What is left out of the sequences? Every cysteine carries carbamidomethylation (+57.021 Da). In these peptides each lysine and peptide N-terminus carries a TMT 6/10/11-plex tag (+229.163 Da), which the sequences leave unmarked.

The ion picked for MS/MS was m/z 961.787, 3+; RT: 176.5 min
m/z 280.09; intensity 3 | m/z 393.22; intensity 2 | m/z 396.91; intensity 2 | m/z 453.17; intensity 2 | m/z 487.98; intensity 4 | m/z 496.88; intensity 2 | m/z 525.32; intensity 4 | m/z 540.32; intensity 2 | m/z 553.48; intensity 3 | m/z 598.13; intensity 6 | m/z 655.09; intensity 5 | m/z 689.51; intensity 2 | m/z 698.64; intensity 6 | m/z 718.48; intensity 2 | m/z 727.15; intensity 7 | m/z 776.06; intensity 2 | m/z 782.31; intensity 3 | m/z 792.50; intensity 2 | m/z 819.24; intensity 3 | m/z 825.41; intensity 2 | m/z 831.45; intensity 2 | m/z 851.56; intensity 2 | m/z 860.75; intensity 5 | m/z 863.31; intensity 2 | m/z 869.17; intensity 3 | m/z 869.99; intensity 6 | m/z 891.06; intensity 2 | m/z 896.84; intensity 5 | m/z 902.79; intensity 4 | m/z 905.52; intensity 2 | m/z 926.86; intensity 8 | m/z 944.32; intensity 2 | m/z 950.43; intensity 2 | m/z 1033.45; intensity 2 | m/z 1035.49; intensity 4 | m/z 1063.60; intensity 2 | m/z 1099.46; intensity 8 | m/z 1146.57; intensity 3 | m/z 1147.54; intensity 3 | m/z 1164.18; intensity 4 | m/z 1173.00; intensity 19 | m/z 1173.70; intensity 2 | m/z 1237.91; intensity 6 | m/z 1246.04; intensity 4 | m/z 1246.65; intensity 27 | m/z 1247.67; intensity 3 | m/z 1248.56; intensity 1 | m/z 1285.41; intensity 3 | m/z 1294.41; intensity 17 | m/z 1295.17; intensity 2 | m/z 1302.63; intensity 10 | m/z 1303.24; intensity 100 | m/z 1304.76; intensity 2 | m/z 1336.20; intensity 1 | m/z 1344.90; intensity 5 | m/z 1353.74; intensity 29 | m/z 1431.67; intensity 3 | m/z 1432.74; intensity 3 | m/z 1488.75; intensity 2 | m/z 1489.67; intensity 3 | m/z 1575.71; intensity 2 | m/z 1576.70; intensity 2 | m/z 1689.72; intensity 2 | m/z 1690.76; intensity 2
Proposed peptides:
- HSAPGLLSMANSGPSTNGCQFFITC: confident, 99%
Theoretical neutral mass: 2882.3353 Da | Cleavages seen: 14 of 24 | Species: Homo sapiens
Annotation: 1173.00: b21++ | 1302.63: b23++ | 1099.46: b20++ | 727.15: b13++ | 698.64: b12++ | 655.09: b11++ | 525.32: b3+ | 1246.04: b22++ | 280.09: y2+ | 819.24: b15++ | 1432.74: y12+ M+1 | 1431.67: y12+ | 1146.57: y9+ | 1489.67: y13+ M+1 | 792.50: b6+ | 905.52: b7+ | 393.22: y3+ | 1488.75: y13+ | 396.91: b6++ | 496.88: b8++ | 1575.71: y14+ | 540.32: y4+ | 1689.72: y15+ | 1690.76: y15+ M+1

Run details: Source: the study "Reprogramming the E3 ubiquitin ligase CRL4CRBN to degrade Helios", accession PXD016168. The specimen is from Homo sapiens. Protease used: trypsin. The fragmentation method was CID, and the measurements were made on Orbitrap Fusion Lumos. MS2 resolution: low (0.5 m/z tolerance).